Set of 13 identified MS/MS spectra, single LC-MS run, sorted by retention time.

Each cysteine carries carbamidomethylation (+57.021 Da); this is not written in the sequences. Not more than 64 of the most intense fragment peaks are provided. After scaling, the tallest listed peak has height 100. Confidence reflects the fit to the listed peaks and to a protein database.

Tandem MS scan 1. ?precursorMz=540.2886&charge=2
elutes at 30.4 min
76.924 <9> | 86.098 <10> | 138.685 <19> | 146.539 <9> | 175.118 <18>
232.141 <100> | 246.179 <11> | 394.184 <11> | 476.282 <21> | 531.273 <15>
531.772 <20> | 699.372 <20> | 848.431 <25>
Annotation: 232.141 = y2, 848.431 = b8, 699.372 = y7, 531.772 = precursor-NH3²⁺, 175.118 = y1, 531.273 = precursor-H2O²⁺, 86.098 = immonium L/I
Candidate peptides:
#1 RSHPLAADGR [good, 90%]

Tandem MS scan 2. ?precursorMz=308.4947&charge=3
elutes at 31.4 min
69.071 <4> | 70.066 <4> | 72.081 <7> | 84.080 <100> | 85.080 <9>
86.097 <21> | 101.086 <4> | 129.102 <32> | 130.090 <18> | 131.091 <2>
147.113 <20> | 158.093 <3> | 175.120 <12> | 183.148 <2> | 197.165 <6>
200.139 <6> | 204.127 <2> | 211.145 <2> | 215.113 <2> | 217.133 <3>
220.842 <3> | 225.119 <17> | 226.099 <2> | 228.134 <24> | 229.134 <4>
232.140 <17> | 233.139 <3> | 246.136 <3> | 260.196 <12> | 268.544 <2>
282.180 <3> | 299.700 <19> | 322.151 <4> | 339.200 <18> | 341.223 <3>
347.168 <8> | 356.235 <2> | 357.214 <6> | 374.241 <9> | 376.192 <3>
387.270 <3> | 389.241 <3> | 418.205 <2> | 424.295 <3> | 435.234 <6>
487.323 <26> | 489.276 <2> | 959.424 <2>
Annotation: 86.097 = immonium L/I, 232.140 = y2, 175.120 = y1, 347.168 = y3, 435.234 = b4, 70.066 = immonium P, 322.151 = b3, 158.093 = y1-NH3, 418.205 = y4, 215.113 = y2-NH3
Candidate peptides:
#1 SHPLAADGR [firm, 99%]

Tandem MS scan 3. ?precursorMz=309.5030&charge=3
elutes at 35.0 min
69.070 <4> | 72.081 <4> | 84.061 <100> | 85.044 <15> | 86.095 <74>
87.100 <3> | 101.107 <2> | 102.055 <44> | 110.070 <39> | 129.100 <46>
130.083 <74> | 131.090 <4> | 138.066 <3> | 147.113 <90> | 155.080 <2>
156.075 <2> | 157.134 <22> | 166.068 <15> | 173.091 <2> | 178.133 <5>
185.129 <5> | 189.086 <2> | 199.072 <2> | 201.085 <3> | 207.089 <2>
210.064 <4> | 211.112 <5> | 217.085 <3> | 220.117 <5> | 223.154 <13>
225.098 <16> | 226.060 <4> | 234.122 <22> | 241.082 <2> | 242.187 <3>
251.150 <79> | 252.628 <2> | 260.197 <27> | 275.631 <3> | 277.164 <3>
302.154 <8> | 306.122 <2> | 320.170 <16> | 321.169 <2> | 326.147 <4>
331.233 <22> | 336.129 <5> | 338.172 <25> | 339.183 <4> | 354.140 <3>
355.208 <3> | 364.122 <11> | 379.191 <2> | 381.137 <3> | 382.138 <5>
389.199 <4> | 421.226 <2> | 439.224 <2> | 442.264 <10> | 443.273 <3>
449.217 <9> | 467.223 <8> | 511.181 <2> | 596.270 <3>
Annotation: 147.113 = y1, 251.150 = b2, 86.095 = immonium L/I, 102.055 = immonium E, 110.070 = immonium H, 260.197 = y2, 331.233 = y3, 157.134 = internal AI-CO, 225.098 = internal HS, 320.170 = b3-H2O, 223.154 = a2, 442.264 = y4-H2O, 449.217 = b4-H2O, 467.223 = b4, 336.129 = internal HSE-H2O, 185.129 = internal AI, 354.140 = internal HSE, 87.100 = immonium L/I M+1, 242.187 = y2-H2O, 596.270 = b5, 201.085 = internal EA, 101.107 = immonium K, 207.089 = internal HS-H2O, 173.091 = internal EA-CO
Candidate peptides:
#1 LHSEEAIK [firm, 99%]

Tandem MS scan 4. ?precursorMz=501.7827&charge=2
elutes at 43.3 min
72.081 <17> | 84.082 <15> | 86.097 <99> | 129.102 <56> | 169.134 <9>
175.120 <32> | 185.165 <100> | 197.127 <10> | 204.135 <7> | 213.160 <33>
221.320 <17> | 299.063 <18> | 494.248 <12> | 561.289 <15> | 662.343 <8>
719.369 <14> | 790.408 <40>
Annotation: 185.165 = a2, 86.097 = immonium L/I, 790.408 = y8, 213.160 = b2, 175.120 = y1, 72.081 = immonium V, 561.289 = y5, 719.369 = y7, 662.343 = y6
Candidate peptides:
#1 IVAGTGTIDR [firm, 99%]

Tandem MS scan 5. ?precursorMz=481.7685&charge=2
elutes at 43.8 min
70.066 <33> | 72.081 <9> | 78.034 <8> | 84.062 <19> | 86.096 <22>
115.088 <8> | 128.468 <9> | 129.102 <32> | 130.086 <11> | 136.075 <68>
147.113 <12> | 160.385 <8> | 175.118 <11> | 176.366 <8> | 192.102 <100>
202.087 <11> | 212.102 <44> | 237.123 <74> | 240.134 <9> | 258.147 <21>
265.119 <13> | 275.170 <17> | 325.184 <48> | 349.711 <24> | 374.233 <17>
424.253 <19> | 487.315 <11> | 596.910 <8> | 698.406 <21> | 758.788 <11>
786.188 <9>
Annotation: 237.123 = a2, 136.075 = immonium Y, 325.184 = internal PNI, 212.102 = internal PN, 70.066 = immonium P, 129.102 = y1-H2O, 349.711 = y6²⁺, 86.096 = immonium L/I, 698.406 = y6, 258.147 = y2-NH3, 424.253 = internal PNIV, 275.170 = y2, 374.233 = y3, 265.119 = b2, 147.113 = y1, 487.315 = y4, 130.086 = y1-NH3, 72.081 = immonium V
Candidate peptides:
#1 YTPNIVQK [firm, 99%]

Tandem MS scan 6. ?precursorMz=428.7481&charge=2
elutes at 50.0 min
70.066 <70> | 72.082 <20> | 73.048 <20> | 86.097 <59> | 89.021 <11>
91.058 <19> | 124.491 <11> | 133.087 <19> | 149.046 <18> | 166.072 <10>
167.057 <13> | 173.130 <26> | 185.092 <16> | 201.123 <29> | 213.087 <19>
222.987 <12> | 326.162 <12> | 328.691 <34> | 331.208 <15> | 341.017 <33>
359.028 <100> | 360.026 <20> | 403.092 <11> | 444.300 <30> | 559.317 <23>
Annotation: 70.066 = immonium P, 86.097 = immonium L/I, 328.691 = y6²⁺, 444.300 = y4, 201.123 = b2, 173.130 = a2, 559.317 = y5, 72.082 = immonium V, 213.087 = internal PD, 185.092 = internal SP, 331.208 = y3
Candidate peptides:
#1 LSPDLVGR [firm, 99%]

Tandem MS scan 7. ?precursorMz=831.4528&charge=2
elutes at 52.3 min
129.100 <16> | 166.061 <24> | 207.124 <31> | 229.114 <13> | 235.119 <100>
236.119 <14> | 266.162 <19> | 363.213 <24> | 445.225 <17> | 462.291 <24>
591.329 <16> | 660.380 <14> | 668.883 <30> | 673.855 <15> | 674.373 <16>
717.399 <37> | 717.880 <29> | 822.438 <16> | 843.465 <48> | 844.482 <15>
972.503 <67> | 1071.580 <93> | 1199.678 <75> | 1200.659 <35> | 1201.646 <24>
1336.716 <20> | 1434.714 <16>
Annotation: 235.119 = internal PH, 1071.580 = y9, 1199.678 = y10, 972.503 = y8, 843.465 = y7, 717.399 = y12²⁺, 207.124 = internal PH-CO, 668.883 = y11²⁺, 363.213 = internal PHK, 1336.716 = y11, 266.162 = internal HK, 445.225 = b4-H2O, 822.438 = precursor-H2O²⁺, 591.329 = b5
Candidate peptides:
#1 EVPHKVEGLQEQLR [good, 90%]

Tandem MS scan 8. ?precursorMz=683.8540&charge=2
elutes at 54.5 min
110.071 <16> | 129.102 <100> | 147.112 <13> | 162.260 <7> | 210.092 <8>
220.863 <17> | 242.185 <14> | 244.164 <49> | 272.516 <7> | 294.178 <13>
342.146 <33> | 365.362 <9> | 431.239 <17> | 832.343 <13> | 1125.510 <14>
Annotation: 129.102 = y1-H2O, 431.239 = y3, 110.071 = immonium H, 242.185 = b2, 1125.510 = y9, 147.112 = y1, 294.178 = y2
Candidate peptides:
#1 IKTDYSDIHFK [good, 90%]

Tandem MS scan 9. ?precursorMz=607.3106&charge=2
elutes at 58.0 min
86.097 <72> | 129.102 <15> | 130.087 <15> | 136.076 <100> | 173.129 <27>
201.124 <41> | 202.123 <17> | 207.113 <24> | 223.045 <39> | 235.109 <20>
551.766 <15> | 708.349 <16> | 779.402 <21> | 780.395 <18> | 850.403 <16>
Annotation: 136.076 = immonium Y, 86.097 = immonium L/I, 201.124 = b2, 173.129 = a2, 207.113 = internal YA-CO, 779.402 = y7, 235.109 = internal YA, 708.349 = y6, 130.087 = y1-NH3, 129.102 = y1-H2O
Candidate peptides:
#1 LSYAASMETIK [good, 90%]

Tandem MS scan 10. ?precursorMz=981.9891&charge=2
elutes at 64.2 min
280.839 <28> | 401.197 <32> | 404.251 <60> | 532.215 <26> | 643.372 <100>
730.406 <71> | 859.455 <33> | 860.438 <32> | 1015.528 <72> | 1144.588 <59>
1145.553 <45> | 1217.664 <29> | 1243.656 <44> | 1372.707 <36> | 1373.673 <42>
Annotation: 643.372 = y7, 1015.528 = y11, 730.406 = y8, 404.251 = y4, 1144.588 = y12, 1243.656 = y13, 1372.707 = y14, 859.455 = y9
Candidate peptides:
#1 MSTTGIEVEGVESPAAGLSK [good, 90%]

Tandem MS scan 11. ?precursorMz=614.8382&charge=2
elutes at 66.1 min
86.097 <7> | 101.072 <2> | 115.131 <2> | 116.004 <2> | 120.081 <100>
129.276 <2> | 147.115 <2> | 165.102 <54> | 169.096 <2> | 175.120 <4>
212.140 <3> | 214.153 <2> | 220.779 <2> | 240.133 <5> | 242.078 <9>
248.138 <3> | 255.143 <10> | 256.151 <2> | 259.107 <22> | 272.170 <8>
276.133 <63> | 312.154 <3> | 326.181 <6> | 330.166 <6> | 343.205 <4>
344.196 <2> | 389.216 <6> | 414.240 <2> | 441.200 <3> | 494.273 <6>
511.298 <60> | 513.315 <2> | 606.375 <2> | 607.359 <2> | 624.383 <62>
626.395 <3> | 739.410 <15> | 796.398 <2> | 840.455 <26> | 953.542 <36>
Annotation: 120.081 = immonium F, 276.133 = b2, 624.383 = y6, 511.298 = y5, 953.542 = y9, 840.455 = y8, 259.107 = b2-NH3, 739.410 = y7, 255.143 = y2-NH3, 272.170 = y2, 86.097 = immonium L/I, 389.216 = b3, 330.166 = internal LTD, 494.273 = y5-NH3, 326.181 = y3-NH3, 240.133 = internal PAA, 175.120 = y1, 343.205 = y3, 312.154 = internal LTD-H2O, 248.138 = a2, 256.151 = y5²⁺, 101.072 = immonium Q, 414.240 = y4, 607.359 = y6-NH3, 169.096 = internal PA
Candidate peptides:
#1 FQLTDIPAAPR [firm, 99%]

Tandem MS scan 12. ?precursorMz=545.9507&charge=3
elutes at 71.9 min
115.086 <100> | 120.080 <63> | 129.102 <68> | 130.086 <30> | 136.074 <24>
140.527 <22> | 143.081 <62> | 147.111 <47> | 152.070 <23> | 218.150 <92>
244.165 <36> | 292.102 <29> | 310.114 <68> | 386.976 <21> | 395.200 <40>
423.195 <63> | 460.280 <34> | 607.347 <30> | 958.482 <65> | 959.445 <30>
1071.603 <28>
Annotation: 115.086 = a2, 218.150 = y2, 129.102 = y1-H2O, 310.114 = internal GDH, 958.482 = y8, 423.195 = internal LGDH, 120.080 = immonium F, 143.081 = b2, 147.111 = y1, 460.280 = y4, 607.347 = y5, 130.086 = y1-NH3, 136.074 = immonium Y
Candidate peptides:
#1 AALGDHIYTSFLEAK [good, 90%]

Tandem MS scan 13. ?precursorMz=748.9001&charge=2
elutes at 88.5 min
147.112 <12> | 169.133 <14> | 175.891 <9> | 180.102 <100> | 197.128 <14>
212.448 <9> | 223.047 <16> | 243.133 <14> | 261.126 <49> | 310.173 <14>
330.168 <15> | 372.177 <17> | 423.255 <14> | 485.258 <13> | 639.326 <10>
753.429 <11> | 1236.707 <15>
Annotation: 261.126 = b2, 197.128 = b2-CH4SO, 423.255 = y3, 310.173 = y2, 485.258 = internal LEEI, 147.112 = y1, 639.326 = y5
Candidate peptides:
#1 LM(ox)LEEILTDIYK [good, 90%]

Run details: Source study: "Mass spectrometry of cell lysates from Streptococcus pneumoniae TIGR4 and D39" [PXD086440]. The study's record names Streptococcus pneumoniae TIGR4 and Streptococcus pneumoniae D39. Proteolysis: trypsin. The data come from Q Exactive HF.